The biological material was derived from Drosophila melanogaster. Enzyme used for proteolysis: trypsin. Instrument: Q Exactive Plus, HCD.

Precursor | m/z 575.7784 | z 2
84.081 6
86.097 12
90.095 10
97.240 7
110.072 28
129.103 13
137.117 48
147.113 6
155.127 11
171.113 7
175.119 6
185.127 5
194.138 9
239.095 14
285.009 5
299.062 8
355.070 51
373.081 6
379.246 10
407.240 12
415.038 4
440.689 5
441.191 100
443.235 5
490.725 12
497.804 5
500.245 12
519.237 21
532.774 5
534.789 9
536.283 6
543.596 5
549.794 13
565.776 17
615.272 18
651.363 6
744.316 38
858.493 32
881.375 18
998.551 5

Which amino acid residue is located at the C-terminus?
Arginine, symbol R.

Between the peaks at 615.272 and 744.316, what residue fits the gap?
The two peaks differ by 129.044; this matches glutamate (E), residue mass 129.043.

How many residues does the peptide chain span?
Number of residues: 10.

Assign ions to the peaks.
185.127  y1 +R[+10.0083]
500.245  y4 +SNN
615.272  y5 +D
744.316  y6 +E
881.375  y7 +H
441.191  y7^2
490.725  y8^2 +V
519.237  y9^2 +G
171.113  b2 +LG
407.240  b4 +VH
536.283  b5 +E
379.246  a4
86.097  L/I immonium
110.072  H immonium

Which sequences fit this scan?
LGVHEDSNNR[+10.0083] (almost certain)

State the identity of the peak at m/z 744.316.
At m/z 744.316: y6, corresponding to the last 6 residues (EDSNNR), charge 1+.

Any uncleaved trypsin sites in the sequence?
The peptide contains none.

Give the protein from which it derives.
Heat shock protein 83 (Hsp83, P02828), residues 432 to 441.